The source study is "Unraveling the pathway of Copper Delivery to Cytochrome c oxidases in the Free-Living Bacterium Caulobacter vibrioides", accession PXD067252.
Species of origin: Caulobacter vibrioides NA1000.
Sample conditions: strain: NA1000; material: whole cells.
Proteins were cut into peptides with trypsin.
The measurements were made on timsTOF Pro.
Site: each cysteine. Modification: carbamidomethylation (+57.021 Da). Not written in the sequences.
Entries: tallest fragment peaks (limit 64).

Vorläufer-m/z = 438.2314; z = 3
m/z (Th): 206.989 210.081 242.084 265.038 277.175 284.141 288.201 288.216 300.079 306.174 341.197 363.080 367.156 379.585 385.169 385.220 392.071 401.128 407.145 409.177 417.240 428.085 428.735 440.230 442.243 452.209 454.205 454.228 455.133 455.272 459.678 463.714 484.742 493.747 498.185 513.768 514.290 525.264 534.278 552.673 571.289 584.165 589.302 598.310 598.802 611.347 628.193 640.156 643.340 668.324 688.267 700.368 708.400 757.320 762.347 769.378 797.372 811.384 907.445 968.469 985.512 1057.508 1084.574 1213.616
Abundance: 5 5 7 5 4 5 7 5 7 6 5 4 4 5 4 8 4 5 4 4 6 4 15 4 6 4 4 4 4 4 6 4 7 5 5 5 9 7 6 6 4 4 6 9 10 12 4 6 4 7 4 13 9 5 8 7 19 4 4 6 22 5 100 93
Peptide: VEVERGPEEIR (confidence 99%)
Modifications: none; Error: -4.5 ppm; Bonds covered: 8 of 10; Species: Caulobacter vibrioides; Precursor neutral mass: 1311.672 Da; Order taken from the database: P7-E8, I10-R11
Labelled peaks: y2 +IR at 288.201 | y3 +E at 417.240 | y5 +PE at 643.340 | y6 +G at 700.368 | y7²⁺ +R at 428.735 | y8 +E at 985.512 | y9 +V at 1084.574 | y10 +E at 1213.616 | y8-NH3 at 968.469 | y8-NH3²⁺ at 484.742 | y9-NH3²⁺ at 534.278 | y10-H2O²⁺ at 598.310 | y10-NH3²⁺ at 598.802 | int(VER) at 385.220 | int(VERG) at 442.243